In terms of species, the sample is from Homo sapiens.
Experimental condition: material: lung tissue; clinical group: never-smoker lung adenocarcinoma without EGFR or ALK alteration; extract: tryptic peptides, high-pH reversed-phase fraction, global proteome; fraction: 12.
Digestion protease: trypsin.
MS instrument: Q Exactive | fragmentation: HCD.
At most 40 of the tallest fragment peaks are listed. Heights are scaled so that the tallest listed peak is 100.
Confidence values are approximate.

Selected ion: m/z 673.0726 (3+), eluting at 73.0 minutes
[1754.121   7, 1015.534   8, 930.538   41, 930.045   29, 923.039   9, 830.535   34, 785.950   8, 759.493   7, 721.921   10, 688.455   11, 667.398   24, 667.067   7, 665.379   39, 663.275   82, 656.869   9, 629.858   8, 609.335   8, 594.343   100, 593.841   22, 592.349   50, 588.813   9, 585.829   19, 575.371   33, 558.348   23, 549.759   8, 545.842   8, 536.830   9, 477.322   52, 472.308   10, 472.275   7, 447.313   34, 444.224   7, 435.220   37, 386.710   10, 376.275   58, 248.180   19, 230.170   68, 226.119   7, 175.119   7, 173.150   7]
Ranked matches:
1) (+229.16)-RK(+229.16)AEEDAALQAK(+229.16) [0.99]
Elemental formula: C79[13C]12H156N21[15N]3O26 | Precursor mass error: +1.2 ppm | Intensity explained: 54% | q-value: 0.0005 | Protein: Treacle protein (TCOF1, Q13428) | Residues: 63-74
Fragment ions:
594.343  b6^2
230.170  tag ion
376.275  y1
665.379  b8^2
830.535  y6
447.313  y2
575.371  y3
667.398  p-17^3
558.348  y3-17
585.829  b6-17^2
688.455  y4
721.921  b9^2
472.308  b4^2
656.869  b8-17^2
536.830  b5^2
629.858  b7^2
785.950  b10^2
759.493  y5
667.067  p-18^3